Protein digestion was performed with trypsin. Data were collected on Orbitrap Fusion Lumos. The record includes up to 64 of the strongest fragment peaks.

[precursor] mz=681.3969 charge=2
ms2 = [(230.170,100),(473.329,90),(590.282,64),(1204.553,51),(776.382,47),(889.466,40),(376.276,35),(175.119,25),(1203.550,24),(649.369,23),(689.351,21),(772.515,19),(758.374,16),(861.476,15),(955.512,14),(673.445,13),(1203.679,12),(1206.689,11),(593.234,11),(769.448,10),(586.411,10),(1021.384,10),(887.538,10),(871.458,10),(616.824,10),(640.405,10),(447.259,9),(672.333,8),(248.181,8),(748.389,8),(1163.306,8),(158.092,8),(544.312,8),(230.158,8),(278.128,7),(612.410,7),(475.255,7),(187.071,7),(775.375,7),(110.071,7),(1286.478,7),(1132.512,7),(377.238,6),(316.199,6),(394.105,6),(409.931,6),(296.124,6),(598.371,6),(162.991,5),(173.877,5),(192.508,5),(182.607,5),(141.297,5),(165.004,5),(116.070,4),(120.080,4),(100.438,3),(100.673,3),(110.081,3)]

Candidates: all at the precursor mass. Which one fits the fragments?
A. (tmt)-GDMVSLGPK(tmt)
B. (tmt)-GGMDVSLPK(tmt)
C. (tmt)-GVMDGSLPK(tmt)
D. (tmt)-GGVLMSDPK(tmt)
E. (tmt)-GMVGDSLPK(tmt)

Result: B, (tmt)-GGMDVSLPK(tmt).

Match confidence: 0.99
Peak assignments: 376.276 [y1 +K(tmt)] | 473.329 [y2 +P] | 586.411 [y3 +L] | 673.445 [y4 +S] | 772.515 [y5 +V] | 887.538 [y6 +D] | 475.255 [b3 +(tmt)-GGM] | 590.282 [b4 +D] | 689.351 [b5 +V] | 776.382 [b6 +S] | 889.466 [b7 +L] | 758.374 [b6-18] | 871.458 [b7-18] | 447.259 [a3] | 748.389 [a6] | 861.476 [a7] | 230.170 [intact tag]